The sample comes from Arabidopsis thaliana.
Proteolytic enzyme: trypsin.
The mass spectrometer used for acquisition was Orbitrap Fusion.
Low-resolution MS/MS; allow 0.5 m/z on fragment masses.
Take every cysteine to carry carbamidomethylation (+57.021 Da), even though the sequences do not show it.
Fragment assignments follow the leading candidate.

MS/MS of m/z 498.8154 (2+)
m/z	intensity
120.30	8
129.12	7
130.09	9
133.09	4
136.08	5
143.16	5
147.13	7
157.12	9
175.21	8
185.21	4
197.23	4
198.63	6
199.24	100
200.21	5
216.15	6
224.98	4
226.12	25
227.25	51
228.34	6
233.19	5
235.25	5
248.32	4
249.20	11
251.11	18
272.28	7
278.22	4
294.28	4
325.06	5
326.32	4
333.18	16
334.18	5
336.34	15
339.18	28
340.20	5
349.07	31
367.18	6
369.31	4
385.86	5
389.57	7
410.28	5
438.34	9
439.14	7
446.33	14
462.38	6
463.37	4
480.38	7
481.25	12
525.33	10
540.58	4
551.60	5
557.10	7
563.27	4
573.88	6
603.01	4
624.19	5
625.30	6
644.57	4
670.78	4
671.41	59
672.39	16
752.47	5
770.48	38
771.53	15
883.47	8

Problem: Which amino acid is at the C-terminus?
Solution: Lysine (K).

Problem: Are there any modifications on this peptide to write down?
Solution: None.

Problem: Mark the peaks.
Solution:
y1 147.13
y2 333.18
y3 446.33
y5 671.41
y5^2 336.34
y6 770.48
y7 883.47
b2 227.25
b3 326.32
y1-18 129.12
y1-17 130.09
y6-18 752.47
a2 199.24
y5+i 672.39
y6+i 771.53

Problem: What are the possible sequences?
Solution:
#1 LIVPQIWK (0.99)

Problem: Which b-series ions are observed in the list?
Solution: b2 and b3.

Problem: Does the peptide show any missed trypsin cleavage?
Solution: No site was missed.

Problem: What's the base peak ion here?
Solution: The signal at m/z 199.24 corresponds to a2, namely the first 2 residues (LI), charge 1+, minus CO.

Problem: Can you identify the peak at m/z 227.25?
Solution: The signal at m/z 227.25 corresponds to b2, namely the first 2 residues (LI), charge 1+.